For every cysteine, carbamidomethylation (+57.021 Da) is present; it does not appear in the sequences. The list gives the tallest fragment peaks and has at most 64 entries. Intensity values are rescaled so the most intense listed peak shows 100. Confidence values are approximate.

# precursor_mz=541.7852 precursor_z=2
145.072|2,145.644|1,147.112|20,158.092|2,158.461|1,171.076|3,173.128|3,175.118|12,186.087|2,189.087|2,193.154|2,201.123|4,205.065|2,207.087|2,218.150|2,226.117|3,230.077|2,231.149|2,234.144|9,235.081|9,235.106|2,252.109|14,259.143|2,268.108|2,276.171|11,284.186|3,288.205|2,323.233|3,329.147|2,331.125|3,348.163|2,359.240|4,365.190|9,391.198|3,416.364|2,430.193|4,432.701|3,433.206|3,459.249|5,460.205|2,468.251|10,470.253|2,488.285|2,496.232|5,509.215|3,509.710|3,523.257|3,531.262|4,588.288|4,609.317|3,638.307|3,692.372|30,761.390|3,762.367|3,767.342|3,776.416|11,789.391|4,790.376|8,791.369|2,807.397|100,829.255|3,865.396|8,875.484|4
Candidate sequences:
- FKN(deam)GFEALR, 99%
Molecular formula: C50H75N13O14
Mass error: +0.2 ppm
Bond coverage: 7 of 8
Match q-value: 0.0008
Order not fixed by the main ion series: G4-F5
Matched peaks: y7 = 807.397, y6 = 692.372, y1 = 175.118, b2 = 276.171, y8²⁺ = 468.251, y7-NH3 = 790.376, y8-H2O²⁺ = 459.249, y7-H2O = 789.391, y3 = 359.240, b3 = 391.198, y4 = 488.285, y1-NH3 = 158.092, y2 = 288.205, b2-NH3 = 259.143

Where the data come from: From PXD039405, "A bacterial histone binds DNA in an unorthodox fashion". The sample: organism: Bdellovibrio bacteriovorus; material: cells; extract: whole cell extract; method: Q Exactive, HCD, 120 min gradient. Digestion: trypsin. Method used for fragmentation: HCD.